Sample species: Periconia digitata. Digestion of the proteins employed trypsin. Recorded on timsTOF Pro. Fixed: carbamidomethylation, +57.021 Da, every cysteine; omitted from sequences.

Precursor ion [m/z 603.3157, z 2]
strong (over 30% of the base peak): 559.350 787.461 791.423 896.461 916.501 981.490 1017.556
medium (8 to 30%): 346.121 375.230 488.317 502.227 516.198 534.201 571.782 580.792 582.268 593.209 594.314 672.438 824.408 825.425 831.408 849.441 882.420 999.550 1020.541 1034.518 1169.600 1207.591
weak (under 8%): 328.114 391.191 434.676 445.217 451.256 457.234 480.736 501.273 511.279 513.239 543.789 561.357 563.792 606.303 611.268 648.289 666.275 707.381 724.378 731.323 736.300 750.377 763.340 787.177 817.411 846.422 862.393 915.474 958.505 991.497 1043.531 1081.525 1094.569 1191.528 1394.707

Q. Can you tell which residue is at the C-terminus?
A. Arginine, symbol R.

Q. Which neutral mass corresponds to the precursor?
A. Computed: 1204.617 Da. Method: (m/z − 1.00728) × 2.

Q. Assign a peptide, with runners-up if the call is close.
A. TSTEDLALVTR, probability 0.99

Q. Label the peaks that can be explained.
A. internal TED-H2O = 328.114; internal TED = 346.121; y3 = 375.230; y4 = 488.317; b5-H2O = 516.198; b5 = 534.201; y10-H2O 2+ = 543.789; y5 = 559.350; prec-H2O 2+ = 594.314; y6 = 672.438; y7 = 787.461; b8 = 831.408; y8 = 916.501; y9-H2O = 999.550; y9 = 1017.556

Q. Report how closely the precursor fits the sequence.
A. Theory gives m/z 603.3222; the error is then -10.8 ppm.

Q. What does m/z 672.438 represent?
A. The peak at m/z 672.438 is y6: the last 6 residues (LALVTR), charge 1+.

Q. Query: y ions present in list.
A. y3, y4, y5, y6, y7, y8 and y9.

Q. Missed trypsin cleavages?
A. There are none.